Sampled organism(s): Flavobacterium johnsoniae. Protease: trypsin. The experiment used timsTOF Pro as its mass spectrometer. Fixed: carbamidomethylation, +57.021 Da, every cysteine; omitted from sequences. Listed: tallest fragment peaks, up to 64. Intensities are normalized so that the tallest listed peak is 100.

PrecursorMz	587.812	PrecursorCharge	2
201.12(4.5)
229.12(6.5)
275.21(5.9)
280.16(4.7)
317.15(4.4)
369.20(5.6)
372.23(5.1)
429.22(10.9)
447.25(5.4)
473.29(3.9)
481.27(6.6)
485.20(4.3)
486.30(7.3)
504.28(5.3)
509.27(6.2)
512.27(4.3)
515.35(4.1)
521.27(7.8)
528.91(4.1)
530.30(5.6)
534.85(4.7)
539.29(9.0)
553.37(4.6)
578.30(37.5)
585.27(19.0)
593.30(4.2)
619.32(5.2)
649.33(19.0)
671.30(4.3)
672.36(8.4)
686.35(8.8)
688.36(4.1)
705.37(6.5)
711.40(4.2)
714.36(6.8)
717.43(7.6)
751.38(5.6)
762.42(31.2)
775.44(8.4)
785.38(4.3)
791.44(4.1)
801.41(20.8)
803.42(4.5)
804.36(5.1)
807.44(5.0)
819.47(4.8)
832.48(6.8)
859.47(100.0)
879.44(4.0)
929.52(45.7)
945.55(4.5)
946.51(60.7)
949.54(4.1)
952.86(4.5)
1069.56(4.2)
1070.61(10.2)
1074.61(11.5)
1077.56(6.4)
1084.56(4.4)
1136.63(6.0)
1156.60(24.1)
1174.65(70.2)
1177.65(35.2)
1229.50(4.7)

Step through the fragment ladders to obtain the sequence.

Charge 2+ and m/z 587.812 put the neutral mass of the precursor at 1173.609 Da.

y-ion ladder, read starting at the C-terminus, from H2O plus a proton (19.018):
y2 275.21: +256.19 = a gap consistent with K + K
y4 521.27: +246.06 = a gap that could be D + M
y5 578.30: +57.03 = G
y6 649.33: +71.03 = A
y7 762.42: +113.09 = L/I
y8 859.47: +97.05 = P
y9 946.51: +87.04 = S
The whole peptide (MH+) lies 228.11 above the last y ion, matching a gap that could be D + L/I, or E + V, or M + P

b series, N-terminal end first, starting from the mass of a proton (1.007):
b2 229.12: +228.11 = a gap that could be D + L/I, or E + V, or M + P
b(n) 785.38: +556.26 = a gap, not read here
From the last b ion up to MH+ less water: 371.23 = a gap, not read here

Joining the ladders at b 785.38 and y 521.27: 131.03 = M
Joining the ladders at b 785.38 and y 275.21: 115.03 = D

These singly charged ions give only part of the sequence: (228.11 Da)SPLAGMD(256.19 Da). Mass does not tell L from I, so L stands for either.

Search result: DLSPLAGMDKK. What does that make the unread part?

The gap of 228.11 is DL, calculated 228.111.
The gap of 256.19 is KK, calculated 256.190.
Total: 1173.606 Da calculated, 1173.609 Da from the precursor.

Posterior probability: 0.99
Peak identities:
- a2+, 201.12
- b2+, 229.12
- y2+, 275.21
- y4+, 521.27
- y10++, 530.30
- y5+, 578.30
- internal-PLAGMD, 585.27
- y6+, 649.33
- y7+, 762.42
- b8+, 785.38
- y8+, 859.47
- y9+, 946.51